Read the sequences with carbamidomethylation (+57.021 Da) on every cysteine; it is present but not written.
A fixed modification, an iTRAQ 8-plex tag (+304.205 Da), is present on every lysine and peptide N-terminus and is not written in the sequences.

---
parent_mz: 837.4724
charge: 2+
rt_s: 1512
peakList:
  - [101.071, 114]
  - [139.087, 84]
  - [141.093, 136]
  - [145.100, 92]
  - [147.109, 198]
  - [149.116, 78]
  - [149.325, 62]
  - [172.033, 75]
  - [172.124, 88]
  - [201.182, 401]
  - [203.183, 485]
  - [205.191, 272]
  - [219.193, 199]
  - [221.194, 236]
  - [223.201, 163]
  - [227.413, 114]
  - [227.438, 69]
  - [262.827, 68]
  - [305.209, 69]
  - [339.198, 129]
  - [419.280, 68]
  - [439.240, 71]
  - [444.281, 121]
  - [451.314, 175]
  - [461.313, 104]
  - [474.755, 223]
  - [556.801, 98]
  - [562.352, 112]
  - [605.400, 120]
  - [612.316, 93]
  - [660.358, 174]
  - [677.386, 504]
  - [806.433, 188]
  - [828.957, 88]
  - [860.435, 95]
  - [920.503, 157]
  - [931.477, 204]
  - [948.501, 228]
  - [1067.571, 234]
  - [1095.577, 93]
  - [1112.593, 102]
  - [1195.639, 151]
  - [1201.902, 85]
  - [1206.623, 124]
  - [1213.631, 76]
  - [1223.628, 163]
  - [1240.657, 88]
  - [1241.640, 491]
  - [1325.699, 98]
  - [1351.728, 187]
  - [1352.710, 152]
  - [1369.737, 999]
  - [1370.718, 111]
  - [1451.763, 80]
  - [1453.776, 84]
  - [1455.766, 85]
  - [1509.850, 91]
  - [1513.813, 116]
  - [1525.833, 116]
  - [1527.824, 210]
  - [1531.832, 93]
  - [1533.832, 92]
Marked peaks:
y1 +K: 451.314
y7: 1112.593
y7++: 556.801
y8 +T: 1213.631
b1 +R: 461.313
b2 +T: 562.352
b3 +D: 677.386
b4 +E: 806.433
b5++ +A: 439.240
b6 +A: 948.501
b6++: 474.755
b7 +F: 1095.577
b8 +Q: 1223.628
b8++: 612.316
y8-H2O: 1195.639
b3-NH3: 660.358
b5-NH3: 860.435
b6-NH3: 931.477
b8-NH3: 1206.623
a6: 920.503
a7: 1067.571
precursor-NH3++: 828.957
imm Q: 101.071
Suggested sequence: RTDEAAFQK, almost certain
PTMs: only the fixed ones
Elemental formula: C59[13C]14H120N20[15N]2O22
Mass error: -3.3 ppm
Intensity explained: 35%
Residues the ladder does not order: none

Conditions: The sample material stems from Capra hircus. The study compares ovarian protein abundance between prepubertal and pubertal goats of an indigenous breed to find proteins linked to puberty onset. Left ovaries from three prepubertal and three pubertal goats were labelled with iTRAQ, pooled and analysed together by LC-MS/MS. The sample: strain: Anhui white goat; material: ovary; itraq mix: prepubertal and pubertal ovaries. Proteins were subjected to digestion with trypsin. Data acquired on Q Exactive HF.